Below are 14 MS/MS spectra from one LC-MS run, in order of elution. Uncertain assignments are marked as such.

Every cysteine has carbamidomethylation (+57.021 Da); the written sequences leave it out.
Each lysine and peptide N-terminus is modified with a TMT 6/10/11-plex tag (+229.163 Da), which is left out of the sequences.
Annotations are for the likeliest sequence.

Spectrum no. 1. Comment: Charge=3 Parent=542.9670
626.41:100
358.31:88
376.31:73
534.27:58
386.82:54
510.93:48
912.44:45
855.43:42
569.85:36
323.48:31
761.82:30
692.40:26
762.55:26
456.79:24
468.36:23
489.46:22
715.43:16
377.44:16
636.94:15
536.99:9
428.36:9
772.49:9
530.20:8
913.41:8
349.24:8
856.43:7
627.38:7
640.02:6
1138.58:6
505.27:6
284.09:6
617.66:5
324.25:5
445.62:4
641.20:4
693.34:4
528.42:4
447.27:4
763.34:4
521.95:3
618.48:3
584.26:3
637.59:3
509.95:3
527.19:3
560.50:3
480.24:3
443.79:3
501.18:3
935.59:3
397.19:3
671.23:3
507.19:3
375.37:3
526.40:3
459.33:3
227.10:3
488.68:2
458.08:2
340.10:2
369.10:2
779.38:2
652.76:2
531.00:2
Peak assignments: 376.31 y1+, 489.46 y2+, 715.43 y4+, 772.49 y5+, 386.82 y5++, 935.59 y6+, 468.36 y6++, 692.40 b4+, 855.43 b5+, 428.36 b5++, 912.44 b6+, 456.79 b6++, 505.27 b7++, 1138.58 b8+, 569.85 b8++, 626.41 b9++, 358.31 y1-H2O+ or y4++, 536.99 prec-H2O+++, 377.44 y1+ iso1, 693.34 b4+ iso1, 856.43 b5+ iso1, 913.41 b6+ iso1
Candidate peptides: {"NNSFYGPELK": "99%"}
Calculated mass: 1625.8819 Da; Matched intensity: 65%; Cleavages seen: 6 of 9

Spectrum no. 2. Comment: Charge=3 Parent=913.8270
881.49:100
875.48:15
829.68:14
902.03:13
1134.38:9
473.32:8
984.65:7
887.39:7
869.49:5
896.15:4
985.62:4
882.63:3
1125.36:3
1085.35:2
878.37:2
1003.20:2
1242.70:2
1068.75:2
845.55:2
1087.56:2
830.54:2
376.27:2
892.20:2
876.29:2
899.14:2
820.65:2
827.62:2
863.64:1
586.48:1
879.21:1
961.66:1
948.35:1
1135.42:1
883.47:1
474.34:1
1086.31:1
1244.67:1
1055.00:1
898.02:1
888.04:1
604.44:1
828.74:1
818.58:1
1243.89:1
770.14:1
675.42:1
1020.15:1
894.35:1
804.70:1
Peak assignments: 473.32 y2+, 984.65 y7+, 1134.38 b21++, 829.68 b16-H3PO4++, 1085.35 b21-H3PO4++, 881.49 prec-H3PO4+++, 474.34 y2+ iso1
Candidate peptides: {"TTTAAAVASTGPSSRS(ph)PSTLLPK": "70%", "TTTAAAVASTGPSS(ph)RSPSTLLPK": "10%", "TTTAAAVASTGPS(ph)SRSPSTLLPK": "10%", "TTTAAAVAS(ph)TGPSSRSPSTLLPK": "5%"}

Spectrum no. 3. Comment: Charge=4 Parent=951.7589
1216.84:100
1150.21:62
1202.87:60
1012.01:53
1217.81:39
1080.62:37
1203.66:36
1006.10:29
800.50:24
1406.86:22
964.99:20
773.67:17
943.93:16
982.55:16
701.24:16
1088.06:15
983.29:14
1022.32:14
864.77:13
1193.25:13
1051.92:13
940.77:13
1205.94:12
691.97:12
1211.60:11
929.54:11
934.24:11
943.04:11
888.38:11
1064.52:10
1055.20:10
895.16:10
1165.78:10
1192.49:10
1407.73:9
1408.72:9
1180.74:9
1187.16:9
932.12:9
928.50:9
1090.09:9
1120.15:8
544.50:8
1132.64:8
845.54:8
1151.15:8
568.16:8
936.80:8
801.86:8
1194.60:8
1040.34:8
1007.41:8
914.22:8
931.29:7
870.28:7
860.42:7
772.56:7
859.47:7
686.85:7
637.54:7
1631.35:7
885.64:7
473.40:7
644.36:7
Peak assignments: 1064.52 y10+, 1406.86 y14+, 1202.87 y24++, 1631.35 y30++, 544.50 b2+, 772.56 b4+, 859.47 b5+, 701.24 b8++, 864.77 b11++, 800.50 b18+++, 914.22 b22+++, 928.50 b6-H2O+, 929.54 b6-NH3+, 1012.01 y28+++ or b14-H2O++, 1407.73 y14+ iso1
Candidate peptides: {"QWVESSPKPMVSLLGSGRPTGSPLSAEFSGTR": "45%"}

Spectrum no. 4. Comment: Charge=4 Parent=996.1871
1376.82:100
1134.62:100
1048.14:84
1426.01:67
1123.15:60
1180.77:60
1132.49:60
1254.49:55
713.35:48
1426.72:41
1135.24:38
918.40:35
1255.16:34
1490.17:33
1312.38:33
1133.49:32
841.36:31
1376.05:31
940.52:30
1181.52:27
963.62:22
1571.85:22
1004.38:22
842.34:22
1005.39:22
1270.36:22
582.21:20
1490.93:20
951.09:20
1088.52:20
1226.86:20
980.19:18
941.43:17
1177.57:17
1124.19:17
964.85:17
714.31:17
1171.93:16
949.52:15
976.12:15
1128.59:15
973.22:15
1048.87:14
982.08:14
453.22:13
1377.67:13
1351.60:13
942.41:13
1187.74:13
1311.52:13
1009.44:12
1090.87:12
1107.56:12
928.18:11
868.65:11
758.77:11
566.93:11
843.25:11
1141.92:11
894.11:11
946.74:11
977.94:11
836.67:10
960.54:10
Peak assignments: 453.22 y3+, 582.21 y4+, 713.35 y5+, 841.36 y6+, 1004.38 y7+, 1132.49 y8+, 566.93 y8++, 1135.24 y18++, 960.54 b6+, 1107.56 b7+, 1351.60 b9+, 1123.15 b17++, 1180.77 b18++, 1254.49 b19++, 1311.52 b20++, 1376.05 b21++, 1426.01 b22++, 1490.17 b23++, 714.31 y5+ iso1, 1133.49 y8+ iso1
Candidate peptides: {"LEITNCFPFPQHTEDDADFDEVQYQMEMM(ox)R": "50%", "LEITNCFPFPQHTEDDADFDEVQYQMEM(ox)MR": "45%"}

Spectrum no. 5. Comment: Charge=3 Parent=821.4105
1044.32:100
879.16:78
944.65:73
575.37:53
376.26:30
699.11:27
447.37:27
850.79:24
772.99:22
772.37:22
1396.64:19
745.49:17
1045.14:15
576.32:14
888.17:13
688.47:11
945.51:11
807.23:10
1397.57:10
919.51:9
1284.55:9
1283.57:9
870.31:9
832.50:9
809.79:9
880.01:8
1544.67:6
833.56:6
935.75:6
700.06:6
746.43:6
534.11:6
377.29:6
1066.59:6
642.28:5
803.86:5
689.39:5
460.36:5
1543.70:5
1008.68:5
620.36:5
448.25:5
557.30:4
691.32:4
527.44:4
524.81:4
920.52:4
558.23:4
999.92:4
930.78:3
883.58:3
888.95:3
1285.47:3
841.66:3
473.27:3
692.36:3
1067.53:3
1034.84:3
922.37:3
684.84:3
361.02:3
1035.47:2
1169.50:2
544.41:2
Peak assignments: 376.26 y1+, 447.37 y2+, 575.37 y3+, 688.47 y4+, 745.49 y5+, 832.50 y6+, 919.51 y7+, 460.36 y7++, 1066.59 y8+, 922.37 b6+, 1283.57 b9+, 642.28 b9++, 1396.64 b10+, 699.11 b10++, 1543.70 b11+, 772.37 b11++, 888.17 b14++, 944.65 b15++, 1044.32 b17++, 557.30 y3-H2O+, 879.16 b14-H2O++, 377.29 y1+ iso1, 448.25 y2+ iso1, 576.32 y3+ iso1, 689.39 y4+ iso1, 746.43 y5+ iso1, 833.56 y6+ iso1, 920.52 y7+ iso1, 1067.53 y8+ iso1, 1284.55 b9+ iso1, 1397.57 b10+ iso1
Candidate peptides: {"SIFDDDMDDIFSSGIQAK": "99%"}
Calculated mass: 2461.2089 Da; Matched intensity: 74%; Cleavages seen: 10 of 17

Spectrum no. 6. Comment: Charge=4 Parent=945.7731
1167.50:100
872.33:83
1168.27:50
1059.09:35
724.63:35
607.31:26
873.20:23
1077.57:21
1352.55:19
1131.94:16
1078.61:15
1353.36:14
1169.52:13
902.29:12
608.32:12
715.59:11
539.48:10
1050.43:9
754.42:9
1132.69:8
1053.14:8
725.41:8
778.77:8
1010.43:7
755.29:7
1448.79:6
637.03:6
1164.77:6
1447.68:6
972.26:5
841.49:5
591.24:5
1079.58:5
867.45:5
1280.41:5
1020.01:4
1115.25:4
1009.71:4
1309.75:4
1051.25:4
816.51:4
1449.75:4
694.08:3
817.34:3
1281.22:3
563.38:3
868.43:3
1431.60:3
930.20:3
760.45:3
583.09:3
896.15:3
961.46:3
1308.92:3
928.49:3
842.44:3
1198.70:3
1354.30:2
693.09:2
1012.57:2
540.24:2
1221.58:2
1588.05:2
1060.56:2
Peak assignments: 607.31 y5+, 754.42 y6+, 867.45 y7+, 1077.57 y9+, 539.48 y9++, 1164.77 y10+, 1221.58 y11+, 1447.68 y13+, 724.63 y13++, 841.49 y15++, 816.51 b6+, 1012.57 b8+, 872.33 b12++, 1050.43 b16++, 1167.50 b18++, 1280.41 b20++, 1308.92 b21++, 1352.55 b22++, 1060.56 y9-NH3+, 1131.94 b17++ or y29+++, 608.32 y5+ iso1, 868.43 y7+ iso1, 1078.61 y9+ iso1
Candidate peptides: {"SAVLSEPVLFLKPSTAYAPEGSPILM(ox)PAYTR": "90%"}
Calculated mass: 3779.0625 Da; Matched intensity: 57%; Cleavages seen: 11 of 30

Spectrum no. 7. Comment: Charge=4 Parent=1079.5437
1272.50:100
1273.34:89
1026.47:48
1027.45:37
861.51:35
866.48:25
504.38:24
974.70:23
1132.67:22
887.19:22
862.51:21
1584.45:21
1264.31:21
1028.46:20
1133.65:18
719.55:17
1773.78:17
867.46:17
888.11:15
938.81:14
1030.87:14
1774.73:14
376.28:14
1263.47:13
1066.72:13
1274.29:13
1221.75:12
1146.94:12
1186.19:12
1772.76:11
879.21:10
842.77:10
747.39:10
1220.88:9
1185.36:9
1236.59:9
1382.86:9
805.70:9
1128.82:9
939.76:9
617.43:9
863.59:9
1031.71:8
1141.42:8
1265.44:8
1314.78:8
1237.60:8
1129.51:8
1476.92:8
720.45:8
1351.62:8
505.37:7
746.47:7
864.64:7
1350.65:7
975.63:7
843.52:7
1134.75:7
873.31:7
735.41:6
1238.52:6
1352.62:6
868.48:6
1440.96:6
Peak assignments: 376.28 y1+, 504.38 y2+, 617.43 y3+, 746.47 y4+, 861.51 y5+, 974.70 y6+, 1132.67 y8+, 938.81 y15++, 1030.87 y17++, 1272.50 y22++, 735.41 b4+, 866.48 b5+, 1026.47 b6+, 1236.59 b8+, 1350.65 b9+, 719.55 b10++, 1772.76 b13+, 1128.82 b18++, 1185.36 b19++, 1220.88 b20++, 505.37 y2+ iso1, 862.51 y5+ iso1, 867.46 b5+ iso1, 975.63 y6+ iso1, 1027.45 b6+ iso1, 1133.65 y8+ iso1, 1237.60 b8+ iso1
Candidate peptides: {"EVNYMCPLNSDGYPDSLALANNSTLTIGTIDEIQK": "90%"}
Calculated mass: 4314.1442 Da; Matched intensity: 53%; Cleavages seen: 17 of 34

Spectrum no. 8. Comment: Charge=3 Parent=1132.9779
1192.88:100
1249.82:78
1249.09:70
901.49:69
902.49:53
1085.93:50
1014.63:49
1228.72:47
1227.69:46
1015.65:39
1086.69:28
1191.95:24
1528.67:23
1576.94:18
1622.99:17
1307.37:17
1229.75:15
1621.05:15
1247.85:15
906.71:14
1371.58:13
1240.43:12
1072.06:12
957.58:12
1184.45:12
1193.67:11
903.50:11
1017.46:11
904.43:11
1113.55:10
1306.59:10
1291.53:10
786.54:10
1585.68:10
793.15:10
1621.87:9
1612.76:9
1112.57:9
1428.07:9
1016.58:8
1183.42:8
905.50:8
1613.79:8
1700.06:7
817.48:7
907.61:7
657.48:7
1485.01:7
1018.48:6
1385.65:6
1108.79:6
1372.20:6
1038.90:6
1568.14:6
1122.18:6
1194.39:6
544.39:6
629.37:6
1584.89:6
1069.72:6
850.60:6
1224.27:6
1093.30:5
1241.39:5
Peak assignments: 817.48 y8+, 1017.46 y10+, 1227.69 y12+, 1584.89 y13+, 793.15 y13++, 906.71 y15++, 1038.90 y17++, 1249.09 y21++, 1306.59 y22++, 544.39 b3+, 657.48 b4+, 786.54 b5+, 901.49 b6+, 1014.63 b7+, 1585.68 b12+, 1085.93 b15++, 1112.57 y11-H2O+, 1113.55 y11-NH3+, 1183.42 y20-H2O++, 1015.65 b7+ iso1, 1018.48 y10+ iso1
Candidate peptides: {"ISNIEDLPPLYTLNKPLLSGISNAEAR": "99%"}
Calculated mass: 3395.9070 Da; Matched intensity: 39%; Cleavages seen: 11 of 26

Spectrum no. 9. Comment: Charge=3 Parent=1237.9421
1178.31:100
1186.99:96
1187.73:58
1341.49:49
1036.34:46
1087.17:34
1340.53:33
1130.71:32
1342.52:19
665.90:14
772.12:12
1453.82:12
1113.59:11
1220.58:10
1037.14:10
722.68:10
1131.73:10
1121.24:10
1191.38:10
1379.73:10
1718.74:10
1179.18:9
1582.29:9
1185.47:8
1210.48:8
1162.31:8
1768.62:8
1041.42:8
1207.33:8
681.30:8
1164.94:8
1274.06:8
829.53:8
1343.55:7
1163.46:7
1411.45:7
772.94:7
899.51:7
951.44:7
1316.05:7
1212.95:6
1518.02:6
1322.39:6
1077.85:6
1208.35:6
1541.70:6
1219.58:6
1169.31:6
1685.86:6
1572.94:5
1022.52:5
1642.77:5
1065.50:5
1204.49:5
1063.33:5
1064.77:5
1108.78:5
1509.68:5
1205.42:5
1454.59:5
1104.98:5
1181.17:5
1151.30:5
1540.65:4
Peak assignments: no ion series assigned
Candidate peptides: no peptide assigned

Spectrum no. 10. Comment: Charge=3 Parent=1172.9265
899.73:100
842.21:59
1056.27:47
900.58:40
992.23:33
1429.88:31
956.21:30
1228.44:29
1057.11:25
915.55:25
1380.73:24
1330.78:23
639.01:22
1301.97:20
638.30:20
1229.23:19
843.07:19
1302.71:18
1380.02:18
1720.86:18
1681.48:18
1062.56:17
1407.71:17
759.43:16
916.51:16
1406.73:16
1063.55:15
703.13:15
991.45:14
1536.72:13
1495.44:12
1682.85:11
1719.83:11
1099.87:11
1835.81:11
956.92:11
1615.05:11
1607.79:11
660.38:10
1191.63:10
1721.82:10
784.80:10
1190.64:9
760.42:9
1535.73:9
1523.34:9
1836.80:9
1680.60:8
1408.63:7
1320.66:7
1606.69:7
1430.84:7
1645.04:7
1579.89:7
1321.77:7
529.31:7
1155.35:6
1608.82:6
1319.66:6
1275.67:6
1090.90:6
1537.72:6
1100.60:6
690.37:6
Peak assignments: 529.31 y5+, 660.38 y6+, 759.43 y7+, 915.55 y9+, 1062.56 y10+, 1190.64 y11+, 1319.66 y12+, 1406.73 y13+, 1535.73 y14+, 1606.69 y15+, 1719.83 y16+, 690.37 b4+, 1275.67 b7+, 638.30 b7++, 703.13 b8++, 784.80 b9++, 1682.85 b10+, 842.21 b10++, 899.73 b11++, 956.21 b12++, 991.45 b13++, 1056.27 b14++, 1099.87 b15++, 1228.44 b17++, 1301.97 b18++, 1380.02 b20++, 1523.34 b23++, 1302.71 y12-NH3+, 1155.35 b16-H2O++, 760.42 y7+ iso1, 916.51 y9+ iso1, 1063.55 y10+ iso1, 1407.71 y13+ iso1
Candidate peptides: {"MLSELKDEYDDLAESEQFGVVMGTVPR": "99%"}
Calculated mass: 3515.7570 Da; Matched intensity: 58%; Cleavages seen: 17 of 26

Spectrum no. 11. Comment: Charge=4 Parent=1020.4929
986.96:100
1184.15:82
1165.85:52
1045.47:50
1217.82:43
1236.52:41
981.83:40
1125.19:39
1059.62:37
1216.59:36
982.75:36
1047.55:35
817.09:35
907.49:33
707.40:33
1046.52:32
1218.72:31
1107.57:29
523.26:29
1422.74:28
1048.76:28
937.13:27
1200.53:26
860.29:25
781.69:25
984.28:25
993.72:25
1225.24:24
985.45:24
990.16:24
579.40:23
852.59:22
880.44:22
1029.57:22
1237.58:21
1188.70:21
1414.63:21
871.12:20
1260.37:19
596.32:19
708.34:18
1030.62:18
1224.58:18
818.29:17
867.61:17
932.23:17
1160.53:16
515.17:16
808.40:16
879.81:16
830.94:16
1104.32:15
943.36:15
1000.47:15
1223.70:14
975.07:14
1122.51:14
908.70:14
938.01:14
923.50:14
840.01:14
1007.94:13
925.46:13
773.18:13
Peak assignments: 1045.47 y8+, 523.26 y8++, 1216.59 y10+, 937.13 y16++, 993.72 y17++, 1188.70 y20++, 1224.58 y21++, 907.49 b6+, 1122.51 b8+, 1236.52 b9+, 817.09 b13++, 1047.55 b17++, 1104.32 b18++, 579.40 b3+ or y4+, 707.40 b4+ or y5+, 1046.52 y8+ iso1, 1237.58 b9+ iso1
Candidate peptides: {"SMMQSLSQNPDLAAQMMLNNPLFAGNPQLQEQM(ox)R": "90%"}
Calculated mass: 4077.9406 Da; Matched intensity: 29%; Cleavages seen: 9 of 33

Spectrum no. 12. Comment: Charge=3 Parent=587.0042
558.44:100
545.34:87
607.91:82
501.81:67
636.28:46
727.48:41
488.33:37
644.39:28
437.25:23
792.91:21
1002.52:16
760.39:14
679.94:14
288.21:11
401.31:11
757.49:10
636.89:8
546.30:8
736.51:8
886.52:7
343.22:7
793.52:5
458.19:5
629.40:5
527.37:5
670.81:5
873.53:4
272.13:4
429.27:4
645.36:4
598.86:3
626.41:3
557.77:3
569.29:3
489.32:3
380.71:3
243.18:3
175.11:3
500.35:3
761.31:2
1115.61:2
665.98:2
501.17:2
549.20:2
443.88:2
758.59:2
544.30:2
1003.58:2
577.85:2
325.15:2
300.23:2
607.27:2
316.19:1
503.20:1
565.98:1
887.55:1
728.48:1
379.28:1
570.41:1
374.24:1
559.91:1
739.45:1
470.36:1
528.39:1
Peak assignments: 175.11 y1+, 288.21 y2+, 401.31 y3+, 488.33 y4+, 545.34 y5+, 644.39 y6+, 757.49 y7+, 886.52 y8+, 443.88 y8++, 500.35 y9++, 629.40 b5+, 760.39 b6+, 873.53 b7+, 437.25 b7++, 1002.52 b8+, 501.81 b8++, 1115.61 b9+, 558.44 b9++, 607.91 b10++, 636.28 b11++, 679.94 b12++, 736.51 b13++, 792.91 b14++, 527.37 y5-H2O+, 626.41 y6-H2O+, 598.86 b10-H2O++, 727.48 b13-H2O++, 489.32 y4+ iso1, 528.39 y5-H2O+ iso1, 546.30 y5+ iso1, 645.36 y6+ iso1, 758.59 y7+ iso1, 761.31 b6+ iso1, 887.55 y8+ iso1, 1003.58 b8+ iso1
Candidate peptides: {"AEGAAMLELVGSILR": "99%"}
Calculated mass: 1757.9912 Da; Matched intensity: 90%; Cleavages seen: 10 of 14

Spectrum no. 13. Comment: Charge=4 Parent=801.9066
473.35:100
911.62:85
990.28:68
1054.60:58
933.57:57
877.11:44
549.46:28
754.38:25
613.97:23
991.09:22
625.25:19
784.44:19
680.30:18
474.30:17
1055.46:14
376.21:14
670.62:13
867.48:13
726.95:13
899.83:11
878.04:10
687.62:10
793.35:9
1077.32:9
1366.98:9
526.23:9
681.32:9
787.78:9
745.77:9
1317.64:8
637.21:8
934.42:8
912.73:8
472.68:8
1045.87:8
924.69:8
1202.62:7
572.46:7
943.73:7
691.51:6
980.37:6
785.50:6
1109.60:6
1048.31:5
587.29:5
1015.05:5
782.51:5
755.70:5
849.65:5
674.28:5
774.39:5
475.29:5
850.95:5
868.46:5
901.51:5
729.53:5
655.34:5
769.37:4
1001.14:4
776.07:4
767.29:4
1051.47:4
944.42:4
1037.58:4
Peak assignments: 376.21 y1+, 473.35 y2+, 572.46 y3+, 687.62 y4+, 901.51 y6+, 549.46 y8++, 613.97 y9++, 670.62 y10++, 726.95 y11++, 680.30 b4+, 1037.58 b7+, 877.11 b13++, 933.57 b14++, 990.28 b15++, 1054.60 b16++, 1366.98 b22++, 784.44 y5-H2O+, 782.51 y12-H2O++, 474.30 y2+ iso1, 681.32 b4+ iso1
Candidate peptides: {"SS(ph)PVPEMLEESQELLEPVVDDVPK": "80%", "S(ph)SPVPEMLEESQELLEPVVDDVPK": "5%"}

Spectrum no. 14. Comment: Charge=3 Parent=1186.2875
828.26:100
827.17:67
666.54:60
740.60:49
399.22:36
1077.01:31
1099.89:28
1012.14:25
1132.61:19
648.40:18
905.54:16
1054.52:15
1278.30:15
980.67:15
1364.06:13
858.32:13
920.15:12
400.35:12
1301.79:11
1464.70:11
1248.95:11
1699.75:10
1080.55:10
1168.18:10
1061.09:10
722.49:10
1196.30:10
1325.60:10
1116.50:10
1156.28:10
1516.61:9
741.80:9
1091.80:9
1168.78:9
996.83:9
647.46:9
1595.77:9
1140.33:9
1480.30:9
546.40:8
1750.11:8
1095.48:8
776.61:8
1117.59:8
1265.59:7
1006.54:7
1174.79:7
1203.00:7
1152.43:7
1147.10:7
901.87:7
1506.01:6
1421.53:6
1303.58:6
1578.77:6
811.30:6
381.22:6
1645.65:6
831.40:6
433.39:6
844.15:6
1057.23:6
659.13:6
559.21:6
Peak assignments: no ion series assigned
Candidate peptides: no reliable match

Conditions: The material is from Homo sapiens. Conditions of this sample: fraction: 5. Protease: trypsin. Note that the data were acquired on Orbitrap Fusion Lumos with CID fragmentation. MS2 resolution: low (0.5 m/z tolerance).